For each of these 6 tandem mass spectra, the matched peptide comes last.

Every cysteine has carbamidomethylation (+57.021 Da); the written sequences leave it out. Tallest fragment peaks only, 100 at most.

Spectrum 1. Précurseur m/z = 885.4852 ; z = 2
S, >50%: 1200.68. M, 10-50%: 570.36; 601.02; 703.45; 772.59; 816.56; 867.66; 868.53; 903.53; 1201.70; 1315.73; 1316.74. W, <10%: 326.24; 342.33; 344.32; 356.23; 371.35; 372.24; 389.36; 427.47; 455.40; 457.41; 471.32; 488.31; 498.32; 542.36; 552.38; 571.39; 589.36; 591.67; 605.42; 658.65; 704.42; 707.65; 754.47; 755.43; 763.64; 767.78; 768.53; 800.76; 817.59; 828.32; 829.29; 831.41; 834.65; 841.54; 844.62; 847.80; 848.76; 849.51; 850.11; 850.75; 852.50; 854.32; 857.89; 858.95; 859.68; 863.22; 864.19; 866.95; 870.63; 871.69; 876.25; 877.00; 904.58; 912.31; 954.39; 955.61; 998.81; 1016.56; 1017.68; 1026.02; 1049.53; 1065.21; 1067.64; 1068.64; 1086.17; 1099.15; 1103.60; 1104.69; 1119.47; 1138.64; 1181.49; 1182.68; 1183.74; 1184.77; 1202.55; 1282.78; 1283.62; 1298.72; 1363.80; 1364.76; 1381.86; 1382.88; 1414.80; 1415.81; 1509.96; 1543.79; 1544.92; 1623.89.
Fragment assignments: 389.36 y3 +QNK; 488.31 y4 +V; 589.36 y5 +T; 703.45 y6 +N; 816.56 y7 +L; 903.53 y8 +S; 1016.56 y9 +L; 1103.60 y10 +S; 1200.68 y11 +P; 601.02 y11++; 1315.73 y12 +D; 1414.80 y13 +V; 1543.79 y14 +E; 772.59 y14++; 356.23 b3 +LLE; 455.40 b4 +V; 570.36 b5 +D; 754.47 b7 +PS; 867.66 b8 +L; 1067.64 b10 +SL; 1282.78 b12 +NT; 1381.86 b13 +V; 1509.96 b14 +Q; 1623.89 b15 +N; 372.24 y3-NH3; 471.32 y4-NH3; 1298.72 y12-NH3; 849.51 b8-H2O; 1363.80 b13-H2O; 542.36 a5; 876.25 precursor-H2O++; 704.42 y6 isotope; 755.43 b7 isotope; 817.59 y7 isotope; 868.53 b8 isotope; 904.58 y8 isotope; 1017.68 y9 isotope; 1068.64 b10 isotope; 1104.69 y10 isotope; 1201.70 y11 isotope; 1283.62 b12 isotope; 1316.74 y12 isotope; 1382.88 b13 isotope; 1415.81 y13 isotope; 1544.92 y14 isotope
Best hit: LLEVDPSLSLNTVQNK
Confidence in the match: 0.99
Lower-ranked matches: none in contention
Elemental formula: C77H132N20O27

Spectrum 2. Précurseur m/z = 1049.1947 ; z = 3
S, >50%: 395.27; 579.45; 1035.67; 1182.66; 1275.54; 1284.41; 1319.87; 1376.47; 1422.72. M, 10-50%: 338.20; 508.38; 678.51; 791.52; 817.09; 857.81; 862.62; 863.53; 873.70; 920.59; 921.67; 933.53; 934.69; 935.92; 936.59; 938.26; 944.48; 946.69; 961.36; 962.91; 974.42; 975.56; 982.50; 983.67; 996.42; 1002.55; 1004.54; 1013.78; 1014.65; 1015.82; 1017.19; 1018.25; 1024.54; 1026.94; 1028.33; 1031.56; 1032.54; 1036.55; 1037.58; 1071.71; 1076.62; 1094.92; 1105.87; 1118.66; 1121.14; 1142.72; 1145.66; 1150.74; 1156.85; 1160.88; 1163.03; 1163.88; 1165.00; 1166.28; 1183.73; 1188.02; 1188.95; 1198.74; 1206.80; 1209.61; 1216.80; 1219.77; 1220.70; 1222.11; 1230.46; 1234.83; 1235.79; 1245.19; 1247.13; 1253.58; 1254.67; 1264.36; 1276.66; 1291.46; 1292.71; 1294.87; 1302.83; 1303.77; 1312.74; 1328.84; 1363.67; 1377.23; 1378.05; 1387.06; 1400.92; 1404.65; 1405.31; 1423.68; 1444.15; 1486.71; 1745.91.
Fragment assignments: 338.20 y2 +YR; 395.27 y3 +G; 508.38 y4 +L; 579.45 y5 +A; 678.51 y6 +V; 791.52 y7 +I; 920.59 y8 +E; 1035.67 y9 +D; 1182.66 y10 +F; 1253.58 y11 +A; 1400.92 y12 +F; 862.62 y15++ +PLI; 1142.72 y20++; 1076.62 b9; 1422.72 b12 +QAF; 817.09 b14++ +PL; 1745.91 b15 +I; 873.70 b15++; 982.50 b17++ +FA; 1234.83 b21++; 1284.41 b22++ +V; 1319.87 b23++ +A; 1376.47 b24++ +L; 944.48 b8-NH3; 938.26 b16-H2O++; 933.53 a8; 1275.54 b11 or b22-H2O++; 1404.65 b25++ or b12-H2O; 1036.55 y9 isotope; 1183.73 y10 isotope; 1254.67 y11 isotope; 1423.68 b12 isotope
Best hit: NFDEQDIVDQAFPLIFAFDEIVALGYR
Confidence in the match: 0.90
Lower-ranked matches: none in contention
Elemental formula: C147H213N33O44

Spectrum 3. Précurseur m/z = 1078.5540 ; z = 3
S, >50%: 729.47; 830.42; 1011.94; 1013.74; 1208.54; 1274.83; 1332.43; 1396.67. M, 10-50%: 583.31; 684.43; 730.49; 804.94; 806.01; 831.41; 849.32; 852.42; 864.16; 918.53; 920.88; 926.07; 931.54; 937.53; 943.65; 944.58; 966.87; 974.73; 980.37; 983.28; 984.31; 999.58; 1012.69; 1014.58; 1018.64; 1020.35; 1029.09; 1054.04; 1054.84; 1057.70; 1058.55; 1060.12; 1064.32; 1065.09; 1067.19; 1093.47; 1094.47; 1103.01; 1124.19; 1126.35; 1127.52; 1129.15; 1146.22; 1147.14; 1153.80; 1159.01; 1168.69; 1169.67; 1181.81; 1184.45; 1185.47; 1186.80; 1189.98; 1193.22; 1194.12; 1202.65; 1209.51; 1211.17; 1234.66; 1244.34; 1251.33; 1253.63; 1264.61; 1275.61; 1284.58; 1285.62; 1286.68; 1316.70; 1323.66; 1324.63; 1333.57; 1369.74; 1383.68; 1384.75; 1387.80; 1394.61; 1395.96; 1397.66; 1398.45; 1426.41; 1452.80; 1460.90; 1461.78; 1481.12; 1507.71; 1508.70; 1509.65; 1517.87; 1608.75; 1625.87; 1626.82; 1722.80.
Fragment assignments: 729.47 y6; 830.42 y7 +T; 943.65 y8 +I; 1057.70 y9 +N; 1185.47 y10 +Q; 1284.58 y11 +V; 1383.68 y12 +V; 1625.87 y14 +NQ; 864.16 y15++ +T; 1013.74 y17++ +WI; 1127.52 y19++ +ID; 1193.22 y20++ +M; 1274.83 y21++ +Y; 1332.43 y22++ +D; 1396.67 y23++ +K; 1460.90 y24++ +E; 1011.94 y25+++ +L; 849.32 b7; 980.37 b8 +M; 1093.47 b9 +I; 1208.54 b10 +D; 1394.61 b11 +W; 1507.71 b12 +I; 1608.75 b13 +T; 1722.80 b14 +N; 926.07 b15++ +Q; 1146.22 b19++; 1202.65 b20++ +I; 831.41 y7 isotope; 944.58 y8 isotope; 1058.55 y9 isotope; 1094.47 b9 isotope; 1209.51 b10 isotope; 1285.62 y11 isotope; 1508.70 b12 isotope; 1626.82 y14 isotope
Best hit: AELEKDYMIDWITNQVVQNITPDLEKK
Confidence in the match: 0.99
Lower-ranked matches: none in contention
Elemental formula: C144H229N35O47S

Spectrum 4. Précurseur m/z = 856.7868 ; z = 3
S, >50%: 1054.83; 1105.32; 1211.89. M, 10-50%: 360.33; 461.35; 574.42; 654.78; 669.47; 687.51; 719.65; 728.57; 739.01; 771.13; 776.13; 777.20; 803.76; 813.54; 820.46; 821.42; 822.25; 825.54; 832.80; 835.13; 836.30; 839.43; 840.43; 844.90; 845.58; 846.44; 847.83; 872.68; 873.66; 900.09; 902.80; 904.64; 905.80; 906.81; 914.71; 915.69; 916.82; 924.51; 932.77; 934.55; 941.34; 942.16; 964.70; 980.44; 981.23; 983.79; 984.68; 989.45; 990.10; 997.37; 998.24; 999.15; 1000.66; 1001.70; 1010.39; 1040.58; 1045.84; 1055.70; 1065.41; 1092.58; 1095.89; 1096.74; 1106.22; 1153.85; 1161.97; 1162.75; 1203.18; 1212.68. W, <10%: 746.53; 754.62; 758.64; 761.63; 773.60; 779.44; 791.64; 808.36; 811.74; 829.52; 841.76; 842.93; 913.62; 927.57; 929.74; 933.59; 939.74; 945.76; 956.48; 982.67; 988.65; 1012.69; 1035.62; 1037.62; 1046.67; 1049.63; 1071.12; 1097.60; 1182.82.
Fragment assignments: 360.33 y3 +NVK; 461.35 y4 +T; 574.42 y5 +L; 687.51 y6 +L; 758.64 y7 +A; 872.68 y8 +N; 1000.66 y9 +Q; 739.01 y13++; 1035.62 y18++; 1092.58 b9; 728.57 b12++ +FDT; 998.24 b17++; 1054.83 b18++ +L; 1105.32 b19++ +T; 1211.89 b21++ +NV; 982.67 y9-H2O; 927.57 b8-H2O; 1045.84 b18-H2O++; 873.66 y8 isotope; 1001.70 y9 isotope
Best hit: RDINGIFEFFDTLQNALLTNVK
Confidence in the match: 0.99
Lower-ranked matches: none in contention
Elemental formula: C117H182N30O35

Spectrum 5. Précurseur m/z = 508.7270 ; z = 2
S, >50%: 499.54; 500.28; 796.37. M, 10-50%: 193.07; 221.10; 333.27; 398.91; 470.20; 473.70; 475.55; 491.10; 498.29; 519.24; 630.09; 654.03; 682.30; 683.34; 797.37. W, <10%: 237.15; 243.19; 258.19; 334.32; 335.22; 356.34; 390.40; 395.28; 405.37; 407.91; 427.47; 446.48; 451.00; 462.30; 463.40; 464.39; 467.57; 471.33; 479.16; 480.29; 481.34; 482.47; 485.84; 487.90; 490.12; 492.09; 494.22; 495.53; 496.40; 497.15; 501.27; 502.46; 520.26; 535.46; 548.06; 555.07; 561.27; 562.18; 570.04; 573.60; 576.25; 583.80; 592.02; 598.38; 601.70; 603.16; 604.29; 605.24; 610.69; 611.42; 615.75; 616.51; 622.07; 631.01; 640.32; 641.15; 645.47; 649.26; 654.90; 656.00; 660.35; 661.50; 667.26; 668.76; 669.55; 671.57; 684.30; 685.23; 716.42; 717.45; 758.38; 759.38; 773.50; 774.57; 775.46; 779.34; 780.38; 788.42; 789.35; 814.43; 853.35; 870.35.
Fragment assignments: 333.27 y2 +WK; 462.30 y3 +E; 519.24 y4 +G; 682.30 y5 +Y; 796.37 y6 +N; 398.91 y6++; 221.10 b2 +GY; 335.22 b3 +N; 498.29 b4 +Y; 870.35 b7 +GEW; 779.34 y6-NH3; 667.26 b6-NH3; 853.35 b7-NH3; 193.07 a2; 470.20 a4; 499.54 precursor-H2O++; 463.40 y3 isotope; 520.26 y4 isotope; 683.34 y5 isotope; 780.38 y6-NH3 isotope; 797.37 y6 isotope
Best hit: GYNYGEWK
Confidence in the match: 0.99
Lower-ranked matches: none in contention
Elemental formula: C48H61N11O14

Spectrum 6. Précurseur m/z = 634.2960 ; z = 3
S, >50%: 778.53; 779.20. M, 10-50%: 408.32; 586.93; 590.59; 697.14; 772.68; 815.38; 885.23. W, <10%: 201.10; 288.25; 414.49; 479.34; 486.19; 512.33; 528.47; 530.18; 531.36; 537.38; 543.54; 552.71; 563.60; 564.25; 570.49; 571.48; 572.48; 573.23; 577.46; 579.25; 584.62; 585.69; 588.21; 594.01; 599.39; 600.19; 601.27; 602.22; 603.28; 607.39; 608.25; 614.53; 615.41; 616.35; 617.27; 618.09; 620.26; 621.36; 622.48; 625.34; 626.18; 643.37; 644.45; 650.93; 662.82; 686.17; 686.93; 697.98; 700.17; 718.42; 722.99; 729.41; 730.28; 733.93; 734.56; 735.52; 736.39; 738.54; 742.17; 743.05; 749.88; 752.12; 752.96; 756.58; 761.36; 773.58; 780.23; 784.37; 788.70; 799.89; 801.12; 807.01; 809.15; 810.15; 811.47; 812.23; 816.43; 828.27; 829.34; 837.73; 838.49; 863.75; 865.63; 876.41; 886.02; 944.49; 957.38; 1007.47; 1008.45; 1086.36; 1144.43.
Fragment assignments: 288.25 y2 +LR; 603.28 y4 +EW; 718.42 y5 +D; 815.38 y6 +P; 408.32 y6++; 944.49 y7 +E; 586.93 y9++ +VE; 772.68 y12++ +GWQ; 601.27 b5; 729.41 b6 +Q; 828.27 b7 +V; 957.38 b8 +E; 1086.36 b9 +E; 885.23 y14-H2O++; 602.22 b5 isotope; 730.28 b6 isotope; 816.43 y6 isotope; 829.34 b7 isotope
Best hit: IEDGWQVEEPDEWLR
Confidence in the match: 0.99
Lower-ranked matches: none in contention
Elemental formula: C85H121N21O29

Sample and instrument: Species sampled: Magallana gigas. The protein sample was treated with trypsin for digestion. Low-resolution MS/MS; allow 0.5 m/z on fragment masses.